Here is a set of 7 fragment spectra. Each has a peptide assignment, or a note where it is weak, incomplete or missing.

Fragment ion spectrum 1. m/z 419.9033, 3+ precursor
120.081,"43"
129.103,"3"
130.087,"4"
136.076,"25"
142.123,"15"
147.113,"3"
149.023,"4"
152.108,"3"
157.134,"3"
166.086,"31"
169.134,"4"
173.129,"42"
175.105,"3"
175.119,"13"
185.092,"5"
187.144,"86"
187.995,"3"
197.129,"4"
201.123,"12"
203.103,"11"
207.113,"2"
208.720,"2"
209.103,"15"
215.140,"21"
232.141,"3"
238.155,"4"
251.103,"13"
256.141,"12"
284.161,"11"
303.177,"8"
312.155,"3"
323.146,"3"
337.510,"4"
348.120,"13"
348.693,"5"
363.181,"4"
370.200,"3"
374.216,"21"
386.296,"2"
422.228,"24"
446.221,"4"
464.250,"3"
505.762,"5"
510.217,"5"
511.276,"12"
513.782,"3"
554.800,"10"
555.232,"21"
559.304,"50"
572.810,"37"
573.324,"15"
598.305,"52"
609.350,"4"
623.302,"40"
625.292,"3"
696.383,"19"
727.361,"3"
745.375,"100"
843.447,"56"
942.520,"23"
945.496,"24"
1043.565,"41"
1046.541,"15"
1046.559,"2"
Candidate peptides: not identified

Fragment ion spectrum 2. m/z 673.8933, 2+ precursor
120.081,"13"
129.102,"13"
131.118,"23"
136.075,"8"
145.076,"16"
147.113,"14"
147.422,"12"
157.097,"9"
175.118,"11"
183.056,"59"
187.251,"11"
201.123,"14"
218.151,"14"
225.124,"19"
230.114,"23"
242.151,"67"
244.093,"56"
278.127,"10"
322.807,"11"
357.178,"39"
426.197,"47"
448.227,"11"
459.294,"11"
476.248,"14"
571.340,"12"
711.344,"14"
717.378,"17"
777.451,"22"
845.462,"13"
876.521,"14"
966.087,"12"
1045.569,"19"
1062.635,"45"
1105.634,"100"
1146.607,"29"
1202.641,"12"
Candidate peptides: not identified

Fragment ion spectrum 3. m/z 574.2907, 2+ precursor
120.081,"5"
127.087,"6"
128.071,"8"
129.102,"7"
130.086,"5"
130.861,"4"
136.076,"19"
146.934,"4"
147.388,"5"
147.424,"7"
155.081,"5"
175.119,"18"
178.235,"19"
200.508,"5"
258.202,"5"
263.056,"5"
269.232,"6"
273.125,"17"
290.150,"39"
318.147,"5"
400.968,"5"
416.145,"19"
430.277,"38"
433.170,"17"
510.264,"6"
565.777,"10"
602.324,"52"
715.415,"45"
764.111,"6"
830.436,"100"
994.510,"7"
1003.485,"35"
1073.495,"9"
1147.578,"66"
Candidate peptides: no reliable match

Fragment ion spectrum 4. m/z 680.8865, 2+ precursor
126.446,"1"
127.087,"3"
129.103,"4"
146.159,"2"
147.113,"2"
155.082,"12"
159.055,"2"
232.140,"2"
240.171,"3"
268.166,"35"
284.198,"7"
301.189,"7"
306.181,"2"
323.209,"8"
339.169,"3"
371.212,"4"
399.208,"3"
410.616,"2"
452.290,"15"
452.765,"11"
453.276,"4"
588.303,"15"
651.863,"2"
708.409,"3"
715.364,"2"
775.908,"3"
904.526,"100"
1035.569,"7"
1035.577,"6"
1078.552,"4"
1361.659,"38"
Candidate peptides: unidentified

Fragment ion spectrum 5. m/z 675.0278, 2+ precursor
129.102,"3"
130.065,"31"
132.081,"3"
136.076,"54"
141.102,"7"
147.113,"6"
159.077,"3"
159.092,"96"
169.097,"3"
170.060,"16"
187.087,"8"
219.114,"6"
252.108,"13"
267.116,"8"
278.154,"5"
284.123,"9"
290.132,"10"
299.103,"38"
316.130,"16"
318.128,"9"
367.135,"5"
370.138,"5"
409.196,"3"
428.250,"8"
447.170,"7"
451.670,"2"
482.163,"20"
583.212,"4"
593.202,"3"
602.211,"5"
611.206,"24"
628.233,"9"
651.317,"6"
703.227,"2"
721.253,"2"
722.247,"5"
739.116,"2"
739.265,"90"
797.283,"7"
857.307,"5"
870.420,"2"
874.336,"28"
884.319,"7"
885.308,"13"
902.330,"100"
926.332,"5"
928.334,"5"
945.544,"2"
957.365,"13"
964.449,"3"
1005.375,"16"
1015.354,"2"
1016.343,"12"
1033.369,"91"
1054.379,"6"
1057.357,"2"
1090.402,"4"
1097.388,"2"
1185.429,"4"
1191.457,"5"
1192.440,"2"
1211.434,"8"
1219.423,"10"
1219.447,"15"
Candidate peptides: not identified

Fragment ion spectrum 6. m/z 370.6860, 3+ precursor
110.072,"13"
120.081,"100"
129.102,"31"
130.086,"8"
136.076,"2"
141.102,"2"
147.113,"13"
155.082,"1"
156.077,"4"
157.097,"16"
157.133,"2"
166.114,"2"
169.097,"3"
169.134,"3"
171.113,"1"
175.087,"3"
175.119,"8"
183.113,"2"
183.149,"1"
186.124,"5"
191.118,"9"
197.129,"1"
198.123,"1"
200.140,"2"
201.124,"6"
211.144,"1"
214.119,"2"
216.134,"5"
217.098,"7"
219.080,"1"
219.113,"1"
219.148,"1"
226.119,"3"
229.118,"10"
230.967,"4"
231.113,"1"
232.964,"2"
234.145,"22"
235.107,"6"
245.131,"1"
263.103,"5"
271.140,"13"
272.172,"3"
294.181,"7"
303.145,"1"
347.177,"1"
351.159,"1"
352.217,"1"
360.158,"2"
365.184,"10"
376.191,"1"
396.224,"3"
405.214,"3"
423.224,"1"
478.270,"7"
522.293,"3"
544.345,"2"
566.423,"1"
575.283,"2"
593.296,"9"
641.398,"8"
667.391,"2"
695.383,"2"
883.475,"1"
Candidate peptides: no peptide assigned

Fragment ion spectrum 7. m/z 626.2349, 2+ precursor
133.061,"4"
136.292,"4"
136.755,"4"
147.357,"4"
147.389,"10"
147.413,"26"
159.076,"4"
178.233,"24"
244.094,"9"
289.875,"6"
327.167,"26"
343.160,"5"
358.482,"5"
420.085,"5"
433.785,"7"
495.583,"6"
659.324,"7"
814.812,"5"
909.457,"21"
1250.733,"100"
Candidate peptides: no confident match

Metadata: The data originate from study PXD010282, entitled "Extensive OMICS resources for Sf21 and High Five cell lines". Species listed for the study: Spodoptera frugiperda and Trichoplusia ni. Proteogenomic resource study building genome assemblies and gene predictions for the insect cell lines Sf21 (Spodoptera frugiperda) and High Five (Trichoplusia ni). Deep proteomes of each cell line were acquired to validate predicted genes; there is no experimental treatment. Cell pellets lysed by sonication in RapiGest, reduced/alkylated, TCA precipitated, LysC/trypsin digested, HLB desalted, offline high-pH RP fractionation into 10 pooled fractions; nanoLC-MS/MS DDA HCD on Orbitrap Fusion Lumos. Cleaved with trypsin. Fragment peaks have been charge-reduced to 1+ wherever their charge could be determined.